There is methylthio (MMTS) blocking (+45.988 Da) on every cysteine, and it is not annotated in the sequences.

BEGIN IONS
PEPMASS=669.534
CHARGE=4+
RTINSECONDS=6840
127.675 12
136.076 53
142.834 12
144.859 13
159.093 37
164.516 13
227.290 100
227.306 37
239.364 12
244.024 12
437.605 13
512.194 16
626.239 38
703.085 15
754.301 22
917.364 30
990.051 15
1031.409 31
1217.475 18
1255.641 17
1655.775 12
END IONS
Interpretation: CGMGTASTAASIVVYWNYQNSTCR
How sure: high
Calculated monoisotopic mass: 2674.1107 Da
Backbone bonds with an ion: 6 of 23
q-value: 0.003
From protein: Protease 1 (P15636)
Measured neutral mass: 2674.107 Da
Fragment assignments:
136.08: imm Y
159.09: imm W
512.19: y4
626.24: y5
754.30: y6
917.36: y7
1031.41: y8
1217.48: y9

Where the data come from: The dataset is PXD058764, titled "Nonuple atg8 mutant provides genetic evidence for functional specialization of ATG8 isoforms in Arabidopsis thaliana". Derived from Arabidopsis thaliana. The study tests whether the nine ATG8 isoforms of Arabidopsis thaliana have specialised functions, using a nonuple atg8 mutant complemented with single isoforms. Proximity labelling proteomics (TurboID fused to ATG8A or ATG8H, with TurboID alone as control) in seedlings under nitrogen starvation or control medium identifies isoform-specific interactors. The sample: strain: Col-0; material: seedlings, 7-day-old; extract: streptavidin pull-down of biotinylated proteins, on-bead trypsin digest. The digest was prepared with trypsin. Acquisition details: instrument Orbitrap Exploris 480, fragmentation HCD.